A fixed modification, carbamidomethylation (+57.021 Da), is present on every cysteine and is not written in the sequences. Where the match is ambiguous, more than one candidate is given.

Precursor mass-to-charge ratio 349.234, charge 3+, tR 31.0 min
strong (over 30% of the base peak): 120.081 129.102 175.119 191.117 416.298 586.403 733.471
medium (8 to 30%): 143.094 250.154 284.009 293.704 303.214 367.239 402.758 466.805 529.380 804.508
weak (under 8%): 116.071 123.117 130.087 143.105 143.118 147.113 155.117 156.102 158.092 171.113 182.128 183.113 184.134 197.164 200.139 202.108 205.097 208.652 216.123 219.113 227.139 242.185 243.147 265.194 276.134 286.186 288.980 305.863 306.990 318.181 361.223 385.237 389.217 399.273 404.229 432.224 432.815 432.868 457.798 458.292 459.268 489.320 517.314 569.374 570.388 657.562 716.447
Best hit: IKAFGILKR, 99%
Modified residues: none | Molecular formula: C50H88N14O10 | Matched intensity: 71% | Protein's organism: Homo sapiens | Observed mass: 1044.680 Da
Explained peaks:
y5+: 586.403
imm F: 120.081
y1+: 175.119
y3+: 416.298
AF-CO internal: 191.117
y6+: 733.471
y7+: 804.508
y6++: 367.239
y8++: 466.805
y7++: 402.758
y5++: 293.704
b5-H2O++: 250.154
y2+: 303.214
y4+: 529.380
AF internal: 219.113
AFG internal: 276.134
b2+: 242.185
y8-NH3++: 458.292
GI-CO internal: 143.118
y2-NH3+: 286.186
y5-NH3+: 569.374
y6-NH3+: 716.447
AFGI internal: 389.217
b5+: 517.314
y3++: 208.652
y3-NH3++: 200.139
a5+: 489.320
y3-NH3+: 399.273
FG internal: 205.097
KAFG internal: 404.229
y4++: 265.194
y1-NH3+: 158.092
FGI internal: 318.181
GI internal: 171.113

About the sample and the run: Sample organism: Homo sapiens. For these spectra the fragmentation method was HCD.